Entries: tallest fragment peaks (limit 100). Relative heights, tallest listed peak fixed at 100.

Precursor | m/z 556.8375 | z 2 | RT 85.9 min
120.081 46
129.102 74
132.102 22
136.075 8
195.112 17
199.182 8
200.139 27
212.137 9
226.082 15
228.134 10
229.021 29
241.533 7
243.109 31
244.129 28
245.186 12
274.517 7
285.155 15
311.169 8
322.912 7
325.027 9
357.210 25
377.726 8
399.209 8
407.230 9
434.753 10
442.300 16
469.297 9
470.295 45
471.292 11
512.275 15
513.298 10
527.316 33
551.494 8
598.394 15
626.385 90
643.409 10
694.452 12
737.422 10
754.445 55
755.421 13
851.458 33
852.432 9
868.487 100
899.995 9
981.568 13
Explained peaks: y1 +L at 132.102, y2 +L at 245.186, b2 +KD at 244.129, b3 +L at 357.210, b4 +I at 470.295, b5 +G at 527.316, b6 +V at 626.385, b7 +Q at 754.445, b7^2 at 377.726, b8 +N at 868.487, b8^2 at 434.753, b9 +L at 981.568, b7-NH3 at 737.422, b8-NH3 at 851.458, a4 at 442.300, a6 at 598.394, int VQ-CO at 200.139, int VQ at 228.134, int QN at 243.109, int GVQ at 285.155
Matches: {"KDLIGVQNLL": "99%"}
Mods: none; Precursor mass error: +0.3 ppm; Share of listed intensity explained: 62%; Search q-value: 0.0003; Protein match: Spectrin alpha chain, non-erythrocytic 1 (SPTAN1, Q13813); Position in protein: 814-823; Measured neutral mass: 1111.660 Da; Residues the ladder does not order: K1-D2

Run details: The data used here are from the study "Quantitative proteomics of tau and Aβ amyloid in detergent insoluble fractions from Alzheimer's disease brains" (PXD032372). Organism of origin: Homo sapiens. Sample details: material: frontal cortex; clinical group: Alzheimer's disease. For digestion, Lys-N was used. Instrument used: Orbitrap Eclipse. Fragmentation used: HCD.